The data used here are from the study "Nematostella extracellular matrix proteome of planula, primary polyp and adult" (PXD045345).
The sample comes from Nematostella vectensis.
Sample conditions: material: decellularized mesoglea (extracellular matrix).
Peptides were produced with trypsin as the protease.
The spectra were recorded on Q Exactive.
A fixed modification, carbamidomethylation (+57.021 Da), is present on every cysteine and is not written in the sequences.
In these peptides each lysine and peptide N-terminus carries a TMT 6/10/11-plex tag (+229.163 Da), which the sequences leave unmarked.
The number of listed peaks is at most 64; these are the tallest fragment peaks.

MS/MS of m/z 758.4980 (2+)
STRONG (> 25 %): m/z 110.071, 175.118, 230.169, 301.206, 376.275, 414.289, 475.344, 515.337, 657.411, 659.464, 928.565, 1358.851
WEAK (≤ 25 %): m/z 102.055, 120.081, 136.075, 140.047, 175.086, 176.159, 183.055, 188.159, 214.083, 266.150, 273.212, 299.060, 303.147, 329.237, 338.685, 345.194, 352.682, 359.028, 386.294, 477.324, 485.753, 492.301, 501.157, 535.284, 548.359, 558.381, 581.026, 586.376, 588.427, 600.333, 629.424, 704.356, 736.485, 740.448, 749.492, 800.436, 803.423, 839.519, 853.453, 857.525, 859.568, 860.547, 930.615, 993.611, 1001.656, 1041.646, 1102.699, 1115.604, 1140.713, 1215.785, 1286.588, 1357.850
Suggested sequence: AITAATVALVK
Posterior probability: 99%
Also possible: none close
Chemical formula: C64[13C]8H128N14[15N]2O18; Precursor mass error: +0.8 ppm; Share of listed intensity explained: 58%; Cleavages seen: 9 of 10; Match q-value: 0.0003; Protein: Talin (NEMVEDRAFT_v1g159935, A7RL15); Position in protein: 2370-2380; Observed mass: 1514.981 Da
Peak annotations:
230.169: tag ion
273.212: a1
301.206: b1
376.275: y1
386.294: a2
414.289: b2
475.344: y2
515.337: b3
558.381: a4
586.376: b4
588.427: y3
657.411: b5
659.464: y4
740.448: b6-18
749.492: precursor-18^2
839.519: b7-18
857.525: b7
928.565: b8
930.615: y7
1001.656: y8
1041.646: b9
1102.699: y9
1140.713: b10
1215.785: y10